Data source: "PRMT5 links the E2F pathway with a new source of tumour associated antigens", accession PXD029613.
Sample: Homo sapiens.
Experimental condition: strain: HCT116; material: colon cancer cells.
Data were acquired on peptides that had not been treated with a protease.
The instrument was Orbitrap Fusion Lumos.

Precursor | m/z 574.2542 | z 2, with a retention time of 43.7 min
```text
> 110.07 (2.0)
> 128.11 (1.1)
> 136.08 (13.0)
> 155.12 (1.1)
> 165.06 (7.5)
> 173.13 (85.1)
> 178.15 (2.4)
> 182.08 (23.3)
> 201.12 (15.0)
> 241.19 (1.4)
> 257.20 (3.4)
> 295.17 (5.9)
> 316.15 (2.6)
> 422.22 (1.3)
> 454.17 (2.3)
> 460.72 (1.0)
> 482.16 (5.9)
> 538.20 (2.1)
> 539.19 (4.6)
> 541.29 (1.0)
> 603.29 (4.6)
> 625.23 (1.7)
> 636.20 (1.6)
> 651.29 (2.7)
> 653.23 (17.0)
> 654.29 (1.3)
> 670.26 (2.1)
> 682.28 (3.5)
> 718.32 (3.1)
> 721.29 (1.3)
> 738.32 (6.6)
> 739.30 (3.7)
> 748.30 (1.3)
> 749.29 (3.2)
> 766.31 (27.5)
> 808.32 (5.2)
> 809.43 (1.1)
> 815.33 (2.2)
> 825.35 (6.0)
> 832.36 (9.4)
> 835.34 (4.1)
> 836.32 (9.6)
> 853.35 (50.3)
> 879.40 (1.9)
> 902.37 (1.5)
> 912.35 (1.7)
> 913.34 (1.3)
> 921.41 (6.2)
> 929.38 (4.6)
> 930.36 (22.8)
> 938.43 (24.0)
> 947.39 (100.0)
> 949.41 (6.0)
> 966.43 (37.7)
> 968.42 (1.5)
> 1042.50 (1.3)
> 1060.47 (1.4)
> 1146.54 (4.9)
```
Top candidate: SIDNDHGNLY - 0.99
Modifications: none; Molecular formula: C48H70N14O19; Share of listed intensity explained: 79%; Cleavages seen: 9 of 9; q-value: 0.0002; Protein: Ral guanine nucleotide dissociation stimulator-like 3 (RGL3, Q3MIN7); Order taken from the database: none
Peak assignments: immonium H 110.07, immonium Y 136.08, a2 173.13, y1 182.08, b2 201.12, y2 295.17, b3 316.15, HGNL internal 422.22, DNDH internal 482.16, y5 603.29, a6 654.29, b6 682.28, y6 718.32, b7-H2O 721.29, b7 739.30, y7-NH3 815.33, a8 825.35, y7 832.36, b8-H2O 835.34, b8-NH3 836.32, b8 853.35, y8-H2O 929.38, y8-NH3 930.36, a9 938.43, y8 947.39, b9-NH3 949.41, b9 966.43, y9 1060.47